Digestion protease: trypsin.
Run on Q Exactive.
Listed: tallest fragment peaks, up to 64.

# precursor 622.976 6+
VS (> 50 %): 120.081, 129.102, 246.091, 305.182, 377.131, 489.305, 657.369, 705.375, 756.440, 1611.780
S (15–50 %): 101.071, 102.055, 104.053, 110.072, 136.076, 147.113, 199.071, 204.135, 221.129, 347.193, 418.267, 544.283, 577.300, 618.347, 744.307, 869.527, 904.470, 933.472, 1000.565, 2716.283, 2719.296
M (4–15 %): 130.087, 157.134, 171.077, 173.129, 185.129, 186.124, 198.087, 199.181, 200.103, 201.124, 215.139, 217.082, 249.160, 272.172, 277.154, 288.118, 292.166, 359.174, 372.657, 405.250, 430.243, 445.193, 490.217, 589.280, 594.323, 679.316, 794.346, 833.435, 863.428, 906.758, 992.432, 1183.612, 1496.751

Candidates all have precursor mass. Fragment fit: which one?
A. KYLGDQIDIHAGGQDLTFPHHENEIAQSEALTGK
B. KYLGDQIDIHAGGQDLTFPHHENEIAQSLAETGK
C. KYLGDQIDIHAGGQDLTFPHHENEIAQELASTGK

It is A, KYLGDQIDIHAGGQDLTFPHHENEIAQSEALTGK. Totals of matched b and y ions: 17 for A, 15 for B and 14 for C.

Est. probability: 99%
Ions assigned: 147.113 (y1), 204.135 (y2), 305.182 (y3), 418.267 (y4), 489.305 (y5), 618.347 (y6), 705.375 (y7), 833.435 (y8), 904.470 (y9), 292.166 (b2), 405.250 (b3), 577.300 (b5), 933.472 (b8), 1183.612 (b10), 1496.751 (b14), 1611.780 (b15), 2716.283 (b24), 129.102 (y1-H2O), 130.087 (y1-NH3), 186.124 (y2-H2O), 201.124 (y4-NH3 2+), 157.134 (IA-CO internal), 185.129 (IA internal), 199.071 (SE-H2O internal), 200.103 (AQ internal), 215.139 (LT internal), 217.082 (SE internal), 249.160 (YL-CO internal), 277.154 (YL internal), 288.118 (SEA internal), 744.307 (PHHENE internal), 101.071 (imm Q), 102.055 (imm E), 110.072 (imm H), 120.081 (imm F), 136.076 (imm Y)